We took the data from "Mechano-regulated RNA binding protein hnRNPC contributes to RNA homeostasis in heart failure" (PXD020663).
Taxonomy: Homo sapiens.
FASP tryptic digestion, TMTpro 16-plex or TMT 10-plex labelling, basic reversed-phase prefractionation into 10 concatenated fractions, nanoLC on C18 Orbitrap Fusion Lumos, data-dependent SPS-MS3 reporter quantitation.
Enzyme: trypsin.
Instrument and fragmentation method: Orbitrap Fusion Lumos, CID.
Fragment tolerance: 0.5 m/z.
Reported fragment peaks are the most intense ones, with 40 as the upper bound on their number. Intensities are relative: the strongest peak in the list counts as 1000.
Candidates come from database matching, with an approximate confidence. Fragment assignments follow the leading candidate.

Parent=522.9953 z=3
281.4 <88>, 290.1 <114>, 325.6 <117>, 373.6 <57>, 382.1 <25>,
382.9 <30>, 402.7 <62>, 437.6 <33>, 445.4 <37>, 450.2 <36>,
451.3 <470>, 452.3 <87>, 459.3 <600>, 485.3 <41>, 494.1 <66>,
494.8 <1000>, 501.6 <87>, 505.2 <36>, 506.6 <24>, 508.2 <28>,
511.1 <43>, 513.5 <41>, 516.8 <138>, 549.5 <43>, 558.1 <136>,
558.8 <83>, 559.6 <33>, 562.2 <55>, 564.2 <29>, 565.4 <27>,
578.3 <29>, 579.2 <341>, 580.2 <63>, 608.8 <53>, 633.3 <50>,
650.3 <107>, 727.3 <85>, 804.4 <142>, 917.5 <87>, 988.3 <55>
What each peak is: 494.8 is b7 2+; 459.3 is b6 2+; 451.3 is y1; 579.2 is y2; 804.4 is b5; 325.6 is y3 2+; 290.1 is y2 2+; 650.3 is y3; 452.3 is y1 isotope; 917.5 is b6; 558.8 is b8 2+; 580.2 is y2 isotope; 402.7 is b5 2+; 633.3 is y3-NH3; 450.2 is b6-H2O 2+; 505.2 is b2; 382.1 is y4 2+
Candidate peptides:
1) [TMTpro]-ISLADIAQK[TMTpro], fair
2) LK[TMTpro]EELAQK[TMTpro], speculative
3) [TMTpro]-GLDTLLAQK[TMTpro], speculative
More than one sequence is compatible with the scan.